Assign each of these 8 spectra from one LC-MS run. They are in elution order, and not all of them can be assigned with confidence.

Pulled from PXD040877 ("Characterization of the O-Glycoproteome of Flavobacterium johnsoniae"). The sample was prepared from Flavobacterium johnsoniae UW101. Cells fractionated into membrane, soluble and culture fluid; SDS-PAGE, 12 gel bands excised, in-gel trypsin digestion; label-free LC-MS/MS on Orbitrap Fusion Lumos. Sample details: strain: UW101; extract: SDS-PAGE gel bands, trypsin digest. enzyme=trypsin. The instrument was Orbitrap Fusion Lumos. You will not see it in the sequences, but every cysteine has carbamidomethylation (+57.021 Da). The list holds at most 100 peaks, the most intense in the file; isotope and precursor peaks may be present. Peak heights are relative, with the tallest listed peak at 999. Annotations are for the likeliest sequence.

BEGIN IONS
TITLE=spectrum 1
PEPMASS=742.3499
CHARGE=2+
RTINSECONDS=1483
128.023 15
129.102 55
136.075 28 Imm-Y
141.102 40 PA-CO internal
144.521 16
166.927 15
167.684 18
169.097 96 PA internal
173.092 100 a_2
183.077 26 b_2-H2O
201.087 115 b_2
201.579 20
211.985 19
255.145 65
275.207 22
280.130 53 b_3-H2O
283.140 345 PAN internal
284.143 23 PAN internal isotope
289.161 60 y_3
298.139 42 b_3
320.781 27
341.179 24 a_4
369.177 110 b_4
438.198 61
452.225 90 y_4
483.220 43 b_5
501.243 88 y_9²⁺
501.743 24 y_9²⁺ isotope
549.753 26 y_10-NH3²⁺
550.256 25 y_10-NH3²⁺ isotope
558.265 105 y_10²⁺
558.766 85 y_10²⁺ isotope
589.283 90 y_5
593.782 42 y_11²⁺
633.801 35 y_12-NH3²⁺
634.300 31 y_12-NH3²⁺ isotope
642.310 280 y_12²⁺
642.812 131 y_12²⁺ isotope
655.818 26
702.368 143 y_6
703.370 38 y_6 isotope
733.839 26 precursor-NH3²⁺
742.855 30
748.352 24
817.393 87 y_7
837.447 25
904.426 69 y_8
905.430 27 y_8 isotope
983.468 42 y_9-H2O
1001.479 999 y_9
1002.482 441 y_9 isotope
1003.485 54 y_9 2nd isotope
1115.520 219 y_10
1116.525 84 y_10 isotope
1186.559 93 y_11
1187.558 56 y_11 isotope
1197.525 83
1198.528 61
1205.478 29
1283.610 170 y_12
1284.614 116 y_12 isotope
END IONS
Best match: (+26.02)-SSPANPSDLHYGGR
Certainty: 0.80
Other contenders: another sequence or form, 0.20

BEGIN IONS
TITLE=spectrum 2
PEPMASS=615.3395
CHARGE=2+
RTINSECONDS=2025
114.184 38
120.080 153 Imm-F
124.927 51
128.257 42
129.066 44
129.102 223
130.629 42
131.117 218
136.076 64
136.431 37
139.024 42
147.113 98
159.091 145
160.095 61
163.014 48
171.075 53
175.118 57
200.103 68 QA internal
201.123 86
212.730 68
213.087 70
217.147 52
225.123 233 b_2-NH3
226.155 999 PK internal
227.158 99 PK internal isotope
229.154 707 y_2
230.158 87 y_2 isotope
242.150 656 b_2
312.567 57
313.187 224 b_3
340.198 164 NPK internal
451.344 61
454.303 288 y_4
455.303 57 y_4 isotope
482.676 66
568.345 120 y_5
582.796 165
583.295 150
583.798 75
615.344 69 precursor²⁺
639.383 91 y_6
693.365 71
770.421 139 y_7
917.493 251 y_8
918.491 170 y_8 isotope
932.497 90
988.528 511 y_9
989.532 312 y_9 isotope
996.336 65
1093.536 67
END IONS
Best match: IQAFMANPKPL
Certainty: 0.99
Other contenders: nothing close

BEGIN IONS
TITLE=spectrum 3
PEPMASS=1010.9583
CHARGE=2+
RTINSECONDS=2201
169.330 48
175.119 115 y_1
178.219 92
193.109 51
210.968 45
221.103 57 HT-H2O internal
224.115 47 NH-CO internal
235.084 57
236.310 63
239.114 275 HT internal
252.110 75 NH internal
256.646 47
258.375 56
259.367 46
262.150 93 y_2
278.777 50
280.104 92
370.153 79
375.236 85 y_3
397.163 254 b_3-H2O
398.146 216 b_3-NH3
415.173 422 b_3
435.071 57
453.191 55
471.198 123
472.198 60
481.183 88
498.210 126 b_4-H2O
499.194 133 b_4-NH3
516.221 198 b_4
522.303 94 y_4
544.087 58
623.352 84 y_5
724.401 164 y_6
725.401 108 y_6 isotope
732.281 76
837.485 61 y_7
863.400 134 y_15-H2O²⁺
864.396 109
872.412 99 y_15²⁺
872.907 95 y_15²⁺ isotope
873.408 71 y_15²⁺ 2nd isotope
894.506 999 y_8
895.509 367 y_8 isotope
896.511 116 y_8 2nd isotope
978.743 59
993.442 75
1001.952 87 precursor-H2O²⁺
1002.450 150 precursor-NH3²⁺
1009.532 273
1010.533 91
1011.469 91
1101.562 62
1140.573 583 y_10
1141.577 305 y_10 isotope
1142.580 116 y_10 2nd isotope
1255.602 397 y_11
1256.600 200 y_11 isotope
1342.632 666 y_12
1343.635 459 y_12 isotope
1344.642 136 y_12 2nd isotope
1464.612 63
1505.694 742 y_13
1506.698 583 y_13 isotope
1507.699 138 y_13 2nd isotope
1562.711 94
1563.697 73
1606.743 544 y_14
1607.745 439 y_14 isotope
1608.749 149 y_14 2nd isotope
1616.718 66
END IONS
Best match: YNHTYSDMN(+0.98)GITTFISR
Certainty: 0.98
Other contenders: nothing close

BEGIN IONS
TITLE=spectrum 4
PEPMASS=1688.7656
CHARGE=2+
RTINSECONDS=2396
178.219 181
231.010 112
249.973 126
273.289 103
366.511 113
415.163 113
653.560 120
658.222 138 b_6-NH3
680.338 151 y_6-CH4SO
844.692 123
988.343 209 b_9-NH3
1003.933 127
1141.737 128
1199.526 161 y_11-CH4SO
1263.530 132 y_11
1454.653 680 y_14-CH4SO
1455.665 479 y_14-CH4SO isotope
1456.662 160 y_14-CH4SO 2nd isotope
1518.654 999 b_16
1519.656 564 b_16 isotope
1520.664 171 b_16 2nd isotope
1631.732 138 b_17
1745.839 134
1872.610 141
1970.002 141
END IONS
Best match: QSCGQNSNEGTAGVGAILIPGTPSGYDATSYM(+15.99)R isolated at M+1
Certainty: 0.55
Other contenders: another sequence or form, 0.45

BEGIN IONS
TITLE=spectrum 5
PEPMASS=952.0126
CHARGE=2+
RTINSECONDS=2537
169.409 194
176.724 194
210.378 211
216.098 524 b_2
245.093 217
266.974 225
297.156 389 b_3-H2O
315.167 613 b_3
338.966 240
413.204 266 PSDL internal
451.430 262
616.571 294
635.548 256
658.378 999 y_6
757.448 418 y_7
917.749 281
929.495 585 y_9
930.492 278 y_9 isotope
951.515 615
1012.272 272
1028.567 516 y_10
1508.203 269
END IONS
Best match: NTVVTNFVVGDVPSDLVK
Certainty: 0.90
Other contenders: nothing close

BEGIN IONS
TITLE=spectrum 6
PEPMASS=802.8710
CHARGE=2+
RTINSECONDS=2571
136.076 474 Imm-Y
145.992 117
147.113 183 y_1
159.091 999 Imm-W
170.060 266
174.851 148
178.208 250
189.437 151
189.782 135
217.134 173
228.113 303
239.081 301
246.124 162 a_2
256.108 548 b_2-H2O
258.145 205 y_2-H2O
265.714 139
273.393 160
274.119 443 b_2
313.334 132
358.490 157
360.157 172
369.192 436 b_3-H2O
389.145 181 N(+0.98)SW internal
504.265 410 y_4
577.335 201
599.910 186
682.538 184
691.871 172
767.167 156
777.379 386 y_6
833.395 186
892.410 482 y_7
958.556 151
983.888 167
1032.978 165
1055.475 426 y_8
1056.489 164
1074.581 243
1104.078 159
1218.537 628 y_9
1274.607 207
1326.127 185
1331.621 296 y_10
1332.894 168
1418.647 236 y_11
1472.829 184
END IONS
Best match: WSLYYN(+0.98)SWDLEK
Certainty: 0.99
Other contenders: nothing close

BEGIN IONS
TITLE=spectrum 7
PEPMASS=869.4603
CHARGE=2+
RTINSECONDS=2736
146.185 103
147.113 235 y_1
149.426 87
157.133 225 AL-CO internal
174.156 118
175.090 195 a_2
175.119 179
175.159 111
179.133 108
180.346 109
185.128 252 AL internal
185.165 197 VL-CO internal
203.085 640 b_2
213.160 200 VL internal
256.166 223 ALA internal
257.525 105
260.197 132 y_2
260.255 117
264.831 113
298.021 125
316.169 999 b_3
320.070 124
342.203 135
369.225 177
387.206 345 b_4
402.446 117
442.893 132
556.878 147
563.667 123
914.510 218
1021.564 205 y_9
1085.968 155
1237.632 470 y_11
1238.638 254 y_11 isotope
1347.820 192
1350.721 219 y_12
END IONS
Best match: MALAITDATFDEVVLK isolated at M+1
Certainty: 0.90
Other contenders: nothing close

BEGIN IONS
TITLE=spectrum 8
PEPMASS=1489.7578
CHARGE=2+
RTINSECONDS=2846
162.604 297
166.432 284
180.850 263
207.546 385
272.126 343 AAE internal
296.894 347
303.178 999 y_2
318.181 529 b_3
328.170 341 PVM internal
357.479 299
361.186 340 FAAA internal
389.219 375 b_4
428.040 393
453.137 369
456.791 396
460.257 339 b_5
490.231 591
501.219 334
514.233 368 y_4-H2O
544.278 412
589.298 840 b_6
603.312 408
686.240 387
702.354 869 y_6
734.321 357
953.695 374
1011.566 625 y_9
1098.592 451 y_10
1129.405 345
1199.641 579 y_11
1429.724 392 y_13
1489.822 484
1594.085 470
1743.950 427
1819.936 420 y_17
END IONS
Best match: VFAAAEIPVMEGYGLTETSPVIAVNDQR isolated at M+1
Certainty: 0.90
Other contenders: nothing close